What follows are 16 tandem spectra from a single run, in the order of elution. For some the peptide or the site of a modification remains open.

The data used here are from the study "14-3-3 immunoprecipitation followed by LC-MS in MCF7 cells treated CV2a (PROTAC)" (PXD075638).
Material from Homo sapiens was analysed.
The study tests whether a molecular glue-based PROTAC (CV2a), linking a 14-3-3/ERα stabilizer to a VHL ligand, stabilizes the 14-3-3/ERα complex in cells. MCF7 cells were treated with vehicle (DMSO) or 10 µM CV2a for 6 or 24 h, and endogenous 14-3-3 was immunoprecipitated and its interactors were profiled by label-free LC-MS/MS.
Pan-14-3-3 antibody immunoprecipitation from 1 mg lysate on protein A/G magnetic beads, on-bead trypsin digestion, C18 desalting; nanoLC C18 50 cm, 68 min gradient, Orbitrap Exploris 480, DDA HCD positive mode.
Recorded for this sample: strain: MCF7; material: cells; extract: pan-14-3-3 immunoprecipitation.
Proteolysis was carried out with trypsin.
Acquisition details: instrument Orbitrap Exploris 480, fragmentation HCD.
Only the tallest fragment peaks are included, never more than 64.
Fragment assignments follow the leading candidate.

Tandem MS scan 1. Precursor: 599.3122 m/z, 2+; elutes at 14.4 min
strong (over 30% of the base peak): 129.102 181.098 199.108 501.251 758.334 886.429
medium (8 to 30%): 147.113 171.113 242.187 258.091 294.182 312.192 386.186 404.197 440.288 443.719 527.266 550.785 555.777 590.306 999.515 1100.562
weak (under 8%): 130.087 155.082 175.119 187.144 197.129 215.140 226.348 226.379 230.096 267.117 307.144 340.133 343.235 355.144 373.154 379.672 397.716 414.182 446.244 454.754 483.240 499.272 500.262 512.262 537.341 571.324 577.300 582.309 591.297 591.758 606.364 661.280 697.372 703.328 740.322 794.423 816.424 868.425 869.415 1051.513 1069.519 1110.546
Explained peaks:
147.113 y(1) +K
307.144 y(2) +C[Carbamidomethyl]
404.197 y(3) +P
501.251 y(4) +P
661.280 y(5) +C[Carbamidomethyl]
758.334 y(6) +P
379.672 y(6)++
886.429 y(7) +K
443.719 y(7)++
999.515 y(8) +I
500.262 y(8)++
1100.562 y(9) +T
550.785 y(9)++
199.108 b(2) +PT
312.192 b(3) +I
440.288 b(4) +K
537.341 b(5) +P
697.372 b(6) +C[Carbamidomethyl]
794.423 b(7) +P
397.716 b(7)++
446.244 b(8)++ +P
1051.513 b(9) +C[Carbamidomethyl]
129.102 y(1)-H2O
130.087 y(1)-NH3
386.186 y(3)-H2O
483.240 y(4)-H2O
181.098 b(2)-H2O
294.182 b(3)-H2O
171.113 a(2)
590.306 p-H2O++
187.144 internal TI-CO
197.129 internal TI-H2O
215.140 internal TI
230.096 internal PC[Carbamidomethyl]-CO
242.187 internal IK
258.091 internal PC[Carbamidomethyl]
343.235 internal TIK
355.144 internal PC[Carbamidomethyl]P
499.272 internal IKPC[Carbamidomethyl]
Rank 1: PTIKPC[Carbamidomethyl]PPC[Carbamidomethyl]K
Certainty: confident, 99%
Error: +4.4 ppm
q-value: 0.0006
Cleavage: one end was not made by the enzyme
Residues the ladder does not order: none

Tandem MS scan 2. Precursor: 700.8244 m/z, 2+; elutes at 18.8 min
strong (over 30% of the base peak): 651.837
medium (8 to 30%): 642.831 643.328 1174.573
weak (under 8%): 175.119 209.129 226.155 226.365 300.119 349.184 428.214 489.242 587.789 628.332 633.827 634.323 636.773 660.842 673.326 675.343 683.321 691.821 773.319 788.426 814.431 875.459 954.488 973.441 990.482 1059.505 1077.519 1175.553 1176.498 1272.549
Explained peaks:
175.119 y(1) +R
349.184 y(3) +SS
773.319 y(7)
973.441 y(9) +SL
1272.549 y(12) +PSD
636.773 y(12)++
226.155 b(2) +KP
428.214 b(4) +SD
628.332 b(6) +SL
814.431 b(8) +SV
489.242 y(5)-H3PO4
675.343 y(7)-H3PO4
788.426 y(8)-H3PO4
875.459 y(9)-H3PO4
990.482 y(10)-H3PO4
1077.519 y(11)-H3PO4
1174.573 y(12)-H3PO4
587.789 y(12)-H3PO4++
209.129 b(2)-NH3
954.488 b(10)-H3PO4
651.837 p-H3PO4++
691.821 p-H2O++
300.119 internal PSD
Rank 1: KPSDSLSVAS[Phospho]SSR
Certainty: fairly confident, 90%
Error: -0.1 ppm
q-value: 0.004
Residues the ladder does not order: S3-D4, S5-L6, S7-V8, A9-S10

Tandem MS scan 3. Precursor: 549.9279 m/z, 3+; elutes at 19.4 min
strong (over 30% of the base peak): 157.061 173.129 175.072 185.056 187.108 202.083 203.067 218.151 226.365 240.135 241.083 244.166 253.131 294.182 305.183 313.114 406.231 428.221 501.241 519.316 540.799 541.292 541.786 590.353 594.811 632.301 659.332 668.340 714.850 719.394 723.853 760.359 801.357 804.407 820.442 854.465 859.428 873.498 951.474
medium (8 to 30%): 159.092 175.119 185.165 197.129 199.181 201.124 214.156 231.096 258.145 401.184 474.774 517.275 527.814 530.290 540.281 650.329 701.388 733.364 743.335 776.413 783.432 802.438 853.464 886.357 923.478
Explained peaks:
218.151 y(2) +AK
305.183 y(3) +S
406.231 y(4) +T
519.316 y(5) +L
590.353 y(6) +A
719.394 y(7) +E
820.442 y(8) +T
474.774 y(9)++ +K
530.290 y(10)++ +E[Dehydrated]
594.811 y(11)++ +E
659.332 y(12)++ +E
203.067 b(2) +DS
201.124 y(2)-NH3
701.388 y(7)-H2O
802.438 y(8)-H2O
650.329 y(12)-H2O++
714.850 y(13)-NH3++
185.056 b(2)-H2O
313.114 b(3)-H2O
175.072 a(2)
Rank 1: DSQEEE[Dehydrated]KTEALTSAK
Certainty: leaning, 75%
Could also be: DSQEE[Dehydrated]EKTEALTSAK, doubtful, 10%

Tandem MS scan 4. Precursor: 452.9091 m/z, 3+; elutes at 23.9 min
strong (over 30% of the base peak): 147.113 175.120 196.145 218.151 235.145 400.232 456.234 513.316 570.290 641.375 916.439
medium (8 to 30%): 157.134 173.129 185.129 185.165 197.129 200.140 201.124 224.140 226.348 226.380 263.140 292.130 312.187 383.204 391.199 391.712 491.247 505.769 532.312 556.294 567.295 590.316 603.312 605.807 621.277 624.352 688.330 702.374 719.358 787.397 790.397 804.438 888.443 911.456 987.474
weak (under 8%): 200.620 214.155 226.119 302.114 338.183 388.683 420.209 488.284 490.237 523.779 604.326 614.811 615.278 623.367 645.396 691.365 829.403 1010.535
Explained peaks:
147.113 y(1) +K
218.151 y(2) +A
523.779 y(9)++
391.712 b(7)++
911.456 b(8) +E
456.234 b(8)++
1010.535 b(9) +V
505.769 b(9)++
570.290 b(10)++ +E
605.807 b(11)++ +A
200.140 y(2)-H2O
201.124 y(2)-NH3
829.403 y(7)-NH3
224.140 b(2)-H2O
214.155 a(2)
Rank 1: QIS[Dehydrated]SLRDEVEAK
Certainty: tentative, 45%

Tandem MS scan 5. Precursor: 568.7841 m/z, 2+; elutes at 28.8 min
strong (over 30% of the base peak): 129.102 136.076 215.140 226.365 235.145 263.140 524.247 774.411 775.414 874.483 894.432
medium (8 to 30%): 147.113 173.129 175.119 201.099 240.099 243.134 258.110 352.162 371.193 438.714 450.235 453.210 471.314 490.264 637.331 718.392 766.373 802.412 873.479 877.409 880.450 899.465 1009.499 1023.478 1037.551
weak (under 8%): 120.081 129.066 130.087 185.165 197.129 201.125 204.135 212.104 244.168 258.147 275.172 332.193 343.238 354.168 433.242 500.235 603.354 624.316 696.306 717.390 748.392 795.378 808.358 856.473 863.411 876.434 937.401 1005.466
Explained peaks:
175.119 y(1) +R
637.331 y(5)
766.373 y(6) +E
258.110 b(2) +QE
371.193 b(3) +L
500.235 b(4) +E
240.099 b(2)-H2O
354.168 b(3)-NH3
136.076 Imm-Y
Rank 1: QELEAVYER
Certainty: tentative, 50%
Could also be: LEQDEYALR, doubtful, 20%

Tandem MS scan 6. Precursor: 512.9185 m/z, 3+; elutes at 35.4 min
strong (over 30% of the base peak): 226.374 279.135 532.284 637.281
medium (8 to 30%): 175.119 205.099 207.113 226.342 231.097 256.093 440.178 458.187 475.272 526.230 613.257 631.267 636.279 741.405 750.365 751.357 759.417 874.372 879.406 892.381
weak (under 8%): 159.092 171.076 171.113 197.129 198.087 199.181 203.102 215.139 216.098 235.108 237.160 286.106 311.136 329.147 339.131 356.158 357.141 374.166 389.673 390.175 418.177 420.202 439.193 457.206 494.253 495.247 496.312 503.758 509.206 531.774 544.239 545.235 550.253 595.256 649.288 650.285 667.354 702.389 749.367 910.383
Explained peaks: no ion series assigned
Rank 1: no confident match

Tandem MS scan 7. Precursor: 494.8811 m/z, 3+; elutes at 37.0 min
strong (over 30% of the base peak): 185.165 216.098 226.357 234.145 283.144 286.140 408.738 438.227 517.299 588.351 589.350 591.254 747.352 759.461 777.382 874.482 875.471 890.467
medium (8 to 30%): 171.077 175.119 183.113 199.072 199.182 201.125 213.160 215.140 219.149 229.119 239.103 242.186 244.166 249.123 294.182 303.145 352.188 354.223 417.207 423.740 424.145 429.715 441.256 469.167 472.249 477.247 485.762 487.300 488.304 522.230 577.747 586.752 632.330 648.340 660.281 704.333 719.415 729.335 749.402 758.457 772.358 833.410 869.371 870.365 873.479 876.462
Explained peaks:
303.145 y(2) +HF
591.254 y(6)
704.333 y(7) +L
522.230 y(10)++ +SDH
586.752 y(11)++ +E
660.281 y(12)++ +F
577.747 y(11)-H2O++
283.144 a(2)
Rank 1: YFESDHLGSGSHF
Certainty: fairly confident, 90%
Error: +0.2 ppm
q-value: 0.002
Cleavage: one end was not made by the enzyme
Residues the ladder does not order: S4-H6, G8-S11, H12-F13

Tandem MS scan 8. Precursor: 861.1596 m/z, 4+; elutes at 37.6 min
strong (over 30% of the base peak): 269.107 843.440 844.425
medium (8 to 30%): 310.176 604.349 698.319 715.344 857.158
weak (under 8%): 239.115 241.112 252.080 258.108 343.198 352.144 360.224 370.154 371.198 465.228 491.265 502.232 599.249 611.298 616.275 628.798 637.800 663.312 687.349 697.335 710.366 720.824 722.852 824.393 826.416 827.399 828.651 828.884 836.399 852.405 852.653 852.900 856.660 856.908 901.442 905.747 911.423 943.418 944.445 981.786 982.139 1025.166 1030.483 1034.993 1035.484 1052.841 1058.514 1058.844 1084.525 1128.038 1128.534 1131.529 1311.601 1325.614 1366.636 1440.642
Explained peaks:
310.176 y(2) +YK
901.442 y(7)
1030.483 y(8) +E
1131.529 y(9) +T
1325.614 y(11) +GH
663.312 y(11)++
1440.642 y(12) +N[Deamidated]
720.824 y(12)++
1034.993 y(18)++
1084.525 y(19)++ +V
1128.038 y(20)++ +S
1366.636 y(24)++
911.423 y(24)+++
944.445 y(25)+++ +V
1058.514 y(28)+++ +TLQ
269.107 b(2) +MH
370.154 b(3) +T
611.298 b(5) +LQ
710.366 b(6) +V
637.800 b(11)++
722.852 b(13)++ +VA
352.144 b(3)-H2O
465.228 b(4)-H2O
628.798 b(11)-H2O++
241.112 a(2)
856.660 p-H2O++++
856.908 p-NH3++++
343.198 internal TLQ
857.158 p-NH3++++ isotope
1058.844 y(28)+++ isotope
1128.534 y(20)++ isotope
Rank 1: MHTLQVPENHSVALNQTTN[Deamidated]GHTESNNYIYK
Certainty: fairly confident, 90%
Error: +1.1 ppm
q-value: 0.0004
Residues the ladder does not order: M1-H2, L4-Q5, P7-H10, L14-T18, G20-H21, S24-I28, Y29-K30

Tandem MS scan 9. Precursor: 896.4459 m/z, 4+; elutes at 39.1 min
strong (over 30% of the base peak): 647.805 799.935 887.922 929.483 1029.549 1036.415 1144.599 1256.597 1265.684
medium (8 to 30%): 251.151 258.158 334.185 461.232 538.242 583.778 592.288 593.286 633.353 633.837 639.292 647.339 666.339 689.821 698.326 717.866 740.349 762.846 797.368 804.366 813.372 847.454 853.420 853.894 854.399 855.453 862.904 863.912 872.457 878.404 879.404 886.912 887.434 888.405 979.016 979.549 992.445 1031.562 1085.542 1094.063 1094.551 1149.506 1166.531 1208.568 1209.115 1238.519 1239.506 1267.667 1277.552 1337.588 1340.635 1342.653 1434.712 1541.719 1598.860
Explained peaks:
461.232 y(4)
647.339 y(6) +SV
847.454 y(8) +TV
1031.562 y(10) +AI
1265.684 y(12) +PH
633.353 y(12)++
1598.860 y(15) +PHV
799.935 y(15)++
929.483 y(17)++ +MQ
979.016 y(18)++ +V
1029.549 y(19)++ +T
1094.063 y(20)++ +E
1144.599 y(21)++ +T
538.242 b(4)
666.339 b(5) +K
1166.531 b(10)
583.778 b(10)++
647.805 b(11)++ +Q
698.326 b(12)++ +T
762.846 b(13)++ +E
813.372 b(14)++ +T
862.904 b(15)++ +V
992.445 b(17)++ +MQ
855.453 y(16)-NH3++
1085.542 y(20)-NH3++
1149.506 b(10)-NH3
1277.552 b(11)-NH3
639.292 b(11)-NH3++
689.821 b(12)-NH3++
804.366 b(14)-H2O++
853.894 b(15)-H2O++
854.399 b(15)-NH3++
258.158 a(2)
334.185 internal PHV
Rank 1: WVDHKPASNMQTETVMQPHVPHAITVSVANEK isolated at M+1
Certainty: fairly confident, 90%
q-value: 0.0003
Residues the ladder does not order: W1-H4, P6-M10, M16-Q17, P18-V20, P21-H22, A23-I24, T25-V26, S27-V28, A29-K32

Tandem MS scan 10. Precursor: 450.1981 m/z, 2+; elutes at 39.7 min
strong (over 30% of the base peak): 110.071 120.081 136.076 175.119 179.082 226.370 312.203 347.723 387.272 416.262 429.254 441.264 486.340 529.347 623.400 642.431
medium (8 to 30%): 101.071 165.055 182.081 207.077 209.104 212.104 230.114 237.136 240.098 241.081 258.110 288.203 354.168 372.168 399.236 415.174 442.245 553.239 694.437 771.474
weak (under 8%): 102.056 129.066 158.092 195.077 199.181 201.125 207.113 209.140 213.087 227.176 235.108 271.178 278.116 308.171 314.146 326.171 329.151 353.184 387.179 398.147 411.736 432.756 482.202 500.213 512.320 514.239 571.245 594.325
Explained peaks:
182.081 y(1) +Y
329.151 y(2) +F
514.239 y(4) +NA
258.110 b(2) +EQ
500.213 b(4) +QN
571.245 b(5) +A
240.098 b(2)-H2O
241.081 b(2)-NH3
482.202 b(4)-H2O
553.239 b(5)-H2O
102.056 a(1)
230.114 a(2)
101.071 Imm-Q
120.081 Imm-F
136.076 Imm-Y
Rank 1: EQQNAFY
Certainty: leaning, 75%

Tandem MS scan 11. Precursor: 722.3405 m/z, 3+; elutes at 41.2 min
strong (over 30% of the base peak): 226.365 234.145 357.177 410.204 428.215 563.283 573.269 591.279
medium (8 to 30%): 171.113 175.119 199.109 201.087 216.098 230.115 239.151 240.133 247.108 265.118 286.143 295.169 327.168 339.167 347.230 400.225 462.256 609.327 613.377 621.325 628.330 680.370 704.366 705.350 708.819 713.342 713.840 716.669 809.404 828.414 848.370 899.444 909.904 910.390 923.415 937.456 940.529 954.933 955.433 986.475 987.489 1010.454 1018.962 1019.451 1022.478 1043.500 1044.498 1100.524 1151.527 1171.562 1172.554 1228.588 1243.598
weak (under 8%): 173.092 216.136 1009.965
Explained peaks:
234.145 y(2) +SK
347.230 y(3) +I
462.256 y(4) +D
609.327 y(5) +F
680.370 y(6) +A
809.404 y(7) +E
937.456 y(8) +Q
1100.524 y(9) +Y
1171.562 y(10) +A
1228.588 y(11) +G
954.933 y(17)++
1018.962 y(18)++ +Q
909.904 b(16)++
1009.965 b(18)++ +IS
216.136 y(2)-H2O
713.342 y(13)-H2O++
1010.454 y(18)-NH3++
239.151 b(2)-H2O
240.133 b(2)-NH3
591.279 b(5)-NH3
716.669 p-NH3+++
713.840 y(13)-H2O++ isotope
955.433 y(17)++ isotope
Rank 1: KQTIDNSQGAYQEAFDISK and a sodium ion in place of a proton (+21.982 Da), position not fixed by the fragments
Certainty: fairly confident, 90%

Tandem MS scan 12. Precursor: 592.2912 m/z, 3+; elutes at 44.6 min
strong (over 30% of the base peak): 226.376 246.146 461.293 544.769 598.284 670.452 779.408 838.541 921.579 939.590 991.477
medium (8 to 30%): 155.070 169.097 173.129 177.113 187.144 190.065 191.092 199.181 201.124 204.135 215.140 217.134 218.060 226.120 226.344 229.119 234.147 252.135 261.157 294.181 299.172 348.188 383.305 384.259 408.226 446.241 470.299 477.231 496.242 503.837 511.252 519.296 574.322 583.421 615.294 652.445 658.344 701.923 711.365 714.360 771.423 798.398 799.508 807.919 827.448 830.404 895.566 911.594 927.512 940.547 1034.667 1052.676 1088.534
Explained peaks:
204.135 y(2) +GK
261.157 y(3) +G
348.188 y(4) +S
511.252 y(5) +Y
598.284 y(6) +S
711.365 y(7) +L
798.398 y(8) +S
779.408 y(14)++
807.919 y(15)++ +G
218.060 b(2) +C[Carbamidomethyl]G
830.404 b(7)
190.065 a(2)
Rank 1: C[Carbamidomethyl]GPVRPYFSLSYSGGK
Certainty: confident, 99%
Error: +0.5 ppm
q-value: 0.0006
Cleavage: one end was not made by the enzyme
Residues the ladder does not order: P3-Y7, G15-K16

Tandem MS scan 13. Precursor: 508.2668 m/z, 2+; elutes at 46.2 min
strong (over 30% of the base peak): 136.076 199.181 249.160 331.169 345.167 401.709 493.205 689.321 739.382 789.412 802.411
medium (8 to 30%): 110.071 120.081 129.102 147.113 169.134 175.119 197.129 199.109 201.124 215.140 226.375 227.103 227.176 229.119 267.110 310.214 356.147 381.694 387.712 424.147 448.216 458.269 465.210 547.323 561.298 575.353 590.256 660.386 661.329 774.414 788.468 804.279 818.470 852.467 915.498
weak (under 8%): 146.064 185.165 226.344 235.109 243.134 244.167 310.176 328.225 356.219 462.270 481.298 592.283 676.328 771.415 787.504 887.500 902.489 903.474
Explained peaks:
147.113 y(1) +K
310.176 y(2) +Y
739.382 y(6)
852.467 y(7) +L
465.210 b(4)
129.102 y(1)-H2O
249.160 a(2)
136.076 Imm-Y
Rank 1: YLGMLQYK
Certainty: leaning, 75%

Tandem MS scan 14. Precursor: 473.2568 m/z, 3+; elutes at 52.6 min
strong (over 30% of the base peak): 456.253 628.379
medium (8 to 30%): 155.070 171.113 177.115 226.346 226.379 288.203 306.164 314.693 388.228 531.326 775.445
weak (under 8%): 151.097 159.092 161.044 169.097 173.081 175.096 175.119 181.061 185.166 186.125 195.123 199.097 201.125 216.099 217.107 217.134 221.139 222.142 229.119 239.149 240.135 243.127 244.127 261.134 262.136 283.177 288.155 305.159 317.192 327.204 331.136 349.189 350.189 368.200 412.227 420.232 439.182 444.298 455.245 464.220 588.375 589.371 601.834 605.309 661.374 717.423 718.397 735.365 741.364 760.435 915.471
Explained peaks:
175.119 y(1) +R
288.203 y(2) +I
605.309 y(5) +MAD
718.397 y(6) +I
601.834 y(10)++
216.099 b(2) +SQ
456.253 y(4)-H2O
Rank 1: SQDLAK[Carbamidomethyl]IMADIR
Certainty: doubtful, 35%
Could also be: SQD[Carbamidomethyl]LAKIMADIR, doubtful, 5%

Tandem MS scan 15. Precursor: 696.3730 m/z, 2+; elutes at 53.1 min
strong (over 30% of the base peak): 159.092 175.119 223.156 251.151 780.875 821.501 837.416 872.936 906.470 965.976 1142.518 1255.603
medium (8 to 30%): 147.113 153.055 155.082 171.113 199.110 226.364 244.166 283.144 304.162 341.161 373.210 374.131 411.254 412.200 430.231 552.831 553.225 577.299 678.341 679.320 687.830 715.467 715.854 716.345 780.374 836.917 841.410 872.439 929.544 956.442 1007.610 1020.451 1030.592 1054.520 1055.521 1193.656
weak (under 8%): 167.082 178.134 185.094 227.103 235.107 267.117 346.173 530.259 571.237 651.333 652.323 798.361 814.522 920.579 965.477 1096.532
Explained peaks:
175.119 y(1) +R
821.501 y(7)
411.254 y(7)++
1007.610 y(9) +SV
552.831 y(10)++ +P
571.237 b(6)
553.225 b(6)-H2O
Rank 1: GDDPSVPLHVLSR
Certainty: leaning, 65%

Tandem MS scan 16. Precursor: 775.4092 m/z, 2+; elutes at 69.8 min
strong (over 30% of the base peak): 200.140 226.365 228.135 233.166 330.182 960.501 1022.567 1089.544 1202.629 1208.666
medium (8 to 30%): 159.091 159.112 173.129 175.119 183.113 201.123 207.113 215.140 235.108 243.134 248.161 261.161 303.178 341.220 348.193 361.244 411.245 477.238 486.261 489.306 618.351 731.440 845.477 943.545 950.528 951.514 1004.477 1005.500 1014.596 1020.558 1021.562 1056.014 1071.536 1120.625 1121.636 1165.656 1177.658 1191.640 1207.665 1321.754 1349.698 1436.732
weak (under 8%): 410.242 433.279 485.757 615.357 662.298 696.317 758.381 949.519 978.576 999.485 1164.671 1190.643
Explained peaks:
248.161 y(2) +TK
361.244 y(3) +L
489.306 y(4) +Q
618.351 y(5) +E
731.440 y(6) +L
845.477 y(7) +N
960.501 y(8) +N[Deamidated]
1089.544 y(9) +E
1202.629 y(10) +L
1349.698 y(11) +F
1436.732 y(12) +S
201.123 b(2) +IS
348.193 b(3) +F
1071.536 y(9)-H2O
183.113 b(2)-H2O
330.182 b(3)-H2O
173.129 a(2)
200.140 internal NL-CO
207.113 internal SF-CO
215.140 internal LT
228.135 internal NL
233.166 internal FL-CO
235.108 internal SF
243.134 internal LE
261.161 internal FL
477.238 internal SFLE
Rank 1: ISFLEN[Deamidated]NLEQLTK
Certainty: fairly confident, 95%
Error: +0.2 ppm
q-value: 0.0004
Residues the ladder does not order: T12-K13